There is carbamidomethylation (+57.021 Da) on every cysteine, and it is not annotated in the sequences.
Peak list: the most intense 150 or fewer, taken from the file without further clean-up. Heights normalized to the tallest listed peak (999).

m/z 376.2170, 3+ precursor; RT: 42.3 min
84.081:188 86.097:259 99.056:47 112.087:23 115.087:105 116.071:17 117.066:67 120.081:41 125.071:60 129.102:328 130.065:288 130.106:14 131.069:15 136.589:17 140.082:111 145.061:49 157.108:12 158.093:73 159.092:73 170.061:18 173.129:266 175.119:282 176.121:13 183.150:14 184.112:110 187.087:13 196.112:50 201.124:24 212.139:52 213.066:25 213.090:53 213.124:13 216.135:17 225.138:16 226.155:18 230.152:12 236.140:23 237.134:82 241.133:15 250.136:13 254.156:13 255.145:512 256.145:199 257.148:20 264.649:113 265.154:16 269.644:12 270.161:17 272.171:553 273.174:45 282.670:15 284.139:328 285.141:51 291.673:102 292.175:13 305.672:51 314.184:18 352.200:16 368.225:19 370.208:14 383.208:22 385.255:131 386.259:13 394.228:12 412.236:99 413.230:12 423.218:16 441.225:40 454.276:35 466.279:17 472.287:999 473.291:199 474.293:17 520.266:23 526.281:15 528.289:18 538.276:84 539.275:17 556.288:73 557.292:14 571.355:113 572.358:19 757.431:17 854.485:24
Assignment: GSKPWVSLPR (confident)
Molecular formula: C52H83N15O13 | Error: -0.3 ppm | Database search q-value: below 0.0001 | From protein: 40S ribosomal protein S4 (DPMN_049234, A0A9D4HLY9) | Position in protein: 232-241 | Precursor neutral mass: 1125.629 Da
Assignments:
175.119 y1+
272.171 y2+
136.589 y2++
385.255 y3+
472.287 y4+
571.355 y5+
757.431 y6+
854.485 y7+
145.061 b2+
370.208 b4+
556.288 b5+
157.108 y1-H2O+
158.093 y1-NH3+
368.225 y3-NH3+
454.276 y4-H2O+
255.145 b3-H2O+
352.200 b4-H2O+
538.276 b5-H2O+
269.644 b5-H2O++
117.066 a2+
528.289 a5+
173.129 int SL-CO
201.124 int SL
216.135 int SK
226.155 int KP
256.145 int PW-CO
284.139 int PW
383.208 int PWV
412.236 int KPW
84.081 Imm-K-NH3
86.097 Imm-L/I
112.087 Imm-R-NH3
159.092 Imm-W
176.121 y1+ isotope
257.148 int PW-CO isotope
273.174 y2+ isotope
285.141 int PW isotope
386.259 y3+ isotope
473.291 y4+ isotope
474.293 y4+ 2nd isotope
539.275 b5-H2O+ isotope
557.292 b5+ isotope
572.358 y5+ isotope

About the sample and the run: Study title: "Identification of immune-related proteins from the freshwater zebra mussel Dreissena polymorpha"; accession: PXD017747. The material is from Dreissena polymorpha. The enzyme used for digestion was trypsin. The mass spectrometer used for acquisition was Q Exactive HF.